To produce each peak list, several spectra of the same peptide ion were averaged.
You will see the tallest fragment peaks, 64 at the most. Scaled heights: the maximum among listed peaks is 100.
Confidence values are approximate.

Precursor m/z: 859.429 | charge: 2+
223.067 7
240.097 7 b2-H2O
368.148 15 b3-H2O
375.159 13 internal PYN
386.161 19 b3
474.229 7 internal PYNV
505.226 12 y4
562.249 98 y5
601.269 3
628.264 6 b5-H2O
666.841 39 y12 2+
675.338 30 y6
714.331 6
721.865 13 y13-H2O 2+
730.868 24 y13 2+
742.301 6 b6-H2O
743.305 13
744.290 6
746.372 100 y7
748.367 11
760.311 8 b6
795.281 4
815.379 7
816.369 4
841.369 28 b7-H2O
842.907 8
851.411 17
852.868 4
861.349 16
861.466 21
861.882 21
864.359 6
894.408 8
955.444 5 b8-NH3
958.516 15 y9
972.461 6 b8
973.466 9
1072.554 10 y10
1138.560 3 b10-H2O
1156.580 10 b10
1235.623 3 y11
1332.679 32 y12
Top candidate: EQQPYNVIAIGSQDR (0.99)
Chemical formula: C73H116N22O26
Explained intensity: 75%
Bond coverage: 9 of 14
Organism: Zea mays

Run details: The sample derives from Zea mays. Fragmentation method: CID.